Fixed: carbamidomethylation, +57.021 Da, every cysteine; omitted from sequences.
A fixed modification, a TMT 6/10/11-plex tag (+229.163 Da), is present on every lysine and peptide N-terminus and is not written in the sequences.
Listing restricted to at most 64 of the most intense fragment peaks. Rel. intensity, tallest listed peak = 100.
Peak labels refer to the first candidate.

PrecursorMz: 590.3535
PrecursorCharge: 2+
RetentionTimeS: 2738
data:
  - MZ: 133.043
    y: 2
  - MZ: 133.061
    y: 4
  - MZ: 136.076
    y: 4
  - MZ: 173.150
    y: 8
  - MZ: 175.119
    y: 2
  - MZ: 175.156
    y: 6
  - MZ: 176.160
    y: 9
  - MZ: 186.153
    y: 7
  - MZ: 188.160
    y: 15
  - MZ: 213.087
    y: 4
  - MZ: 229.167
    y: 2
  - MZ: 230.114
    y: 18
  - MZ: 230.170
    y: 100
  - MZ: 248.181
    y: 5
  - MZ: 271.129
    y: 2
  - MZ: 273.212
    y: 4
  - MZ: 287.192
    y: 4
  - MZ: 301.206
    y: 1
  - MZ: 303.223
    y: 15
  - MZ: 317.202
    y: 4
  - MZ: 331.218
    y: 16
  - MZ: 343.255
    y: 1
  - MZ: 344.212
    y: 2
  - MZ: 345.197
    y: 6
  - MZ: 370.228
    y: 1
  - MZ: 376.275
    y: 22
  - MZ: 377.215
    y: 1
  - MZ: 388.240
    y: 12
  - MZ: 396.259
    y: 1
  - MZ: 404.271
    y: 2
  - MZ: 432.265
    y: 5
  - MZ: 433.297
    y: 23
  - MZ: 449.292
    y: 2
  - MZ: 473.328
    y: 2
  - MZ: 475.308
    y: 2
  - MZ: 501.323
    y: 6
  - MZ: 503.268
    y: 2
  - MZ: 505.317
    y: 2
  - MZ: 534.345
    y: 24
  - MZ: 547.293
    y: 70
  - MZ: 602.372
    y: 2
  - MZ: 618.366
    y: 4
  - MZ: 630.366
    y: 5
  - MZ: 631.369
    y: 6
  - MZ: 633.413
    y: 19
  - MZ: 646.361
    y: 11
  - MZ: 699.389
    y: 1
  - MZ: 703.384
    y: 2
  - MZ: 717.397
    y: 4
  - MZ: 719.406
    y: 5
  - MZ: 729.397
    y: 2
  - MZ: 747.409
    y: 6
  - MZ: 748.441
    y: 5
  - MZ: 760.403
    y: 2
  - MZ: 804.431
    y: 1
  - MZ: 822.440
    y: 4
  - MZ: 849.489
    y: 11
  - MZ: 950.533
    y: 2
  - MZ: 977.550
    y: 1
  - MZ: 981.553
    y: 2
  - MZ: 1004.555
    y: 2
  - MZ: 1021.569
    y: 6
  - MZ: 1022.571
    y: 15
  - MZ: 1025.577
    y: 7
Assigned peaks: {"whole tag": 230.170, "a(1)": 303.223, "b(1)": 331.218, "y(1)": 376.275, "a(2)": 404.271, "b(2)": 432.265, "y(2)": 433.297, "y(3)": 534.345, "b(3)": 547.293, "a(4)": 618.366, "y(4)": 633.413, "b(4)": 646.361, "b(5)-H2O": 729.397, "b(5)": 747.409, "y(5)": 748.441, "b(6)": 804.431, "y(6)": 849.489}
Likeliest peptide: TTDVTGK (confidence 0.99)
Modifications: only the fixed ones | Cleavages seen: 6 of 6 | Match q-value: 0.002 | Stretches of unproven order: none

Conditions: The proteins had been digested by trypsin. Instrument: Q Exactive; fragmentation: HCD.